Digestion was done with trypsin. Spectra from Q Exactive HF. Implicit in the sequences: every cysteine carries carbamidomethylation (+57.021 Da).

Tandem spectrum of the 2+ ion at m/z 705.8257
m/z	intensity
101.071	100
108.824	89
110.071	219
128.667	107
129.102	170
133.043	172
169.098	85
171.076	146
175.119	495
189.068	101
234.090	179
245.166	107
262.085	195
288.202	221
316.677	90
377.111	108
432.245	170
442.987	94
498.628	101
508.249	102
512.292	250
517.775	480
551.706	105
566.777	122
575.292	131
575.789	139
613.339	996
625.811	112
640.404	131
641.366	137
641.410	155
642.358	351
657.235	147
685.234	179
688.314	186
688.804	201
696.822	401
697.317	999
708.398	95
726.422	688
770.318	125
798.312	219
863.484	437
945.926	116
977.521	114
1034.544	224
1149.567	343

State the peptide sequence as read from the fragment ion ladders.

Converting the precursor at m/z 705.8257 (2+) to neutral mass gives 1409.637 Da.

Reading the y ions from the C-terminus, with water plus a proton (19.018) as the start:
y1 175.119: +156.101 = R
y2 288.202: +113.083 = L/I
y4 512.292: +224.090 = possibly H + S
y5 613.339: +101.047 = T
y6 726.422: +113.083 = L/I
y7 863.484: +137.062 = H
y8 977.521: +114.037 = N
y9 1034.544: +57.023 = G
y10 1149.567: +115.023 = D
Mass difference, last y ion to MH+: 261.08 = possibly C(+57.02) + T, or M(+15.99) + N

b series, reading in from the N-terminus, initial value a proton (1.007):
b2 262.085: +261.078 = possibly C(+57.02) + T, or M(+15.99) + N
b3 377.111: +115.026 = D
b? 685.234: +308.123 = an unresolved gap
b? 798.312: +113.078 = L/I

Putting the steps together: [gap 261.078]DGNHLT[gap 224.090]LR. This is not a full sequence. L is written for L/I.

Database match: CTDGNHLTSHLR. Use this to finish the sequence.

Gap 261.078 -> C[Carbamidomethyl]T (261.078)
Gap 224.090 -> SH (224.091)
Total: 1409.647 Da calculated, 1409.637 Da from the precursor.

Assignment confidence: probable
Peak labels: y1 175.119, y2 288.202, y4 512.292, y5 613.339, y6 726.422, y7 863.484, y7++ 432.245, y8 977.521, y9 1034.544, y9++ 517.775, y10 1149.567, y10++ 575.292, y11++ 625.811, b2 262.085, b3 377.111, b6 685.234, b7 798.312, y10-NH3++ 566.777, a1 133.043, a2 234.090, a6 657.235, a7 770.318, precursor-H2O++ 696.822, precursor-NH3++ 697.317, immonium H 110.071, y10++ iso1 575.789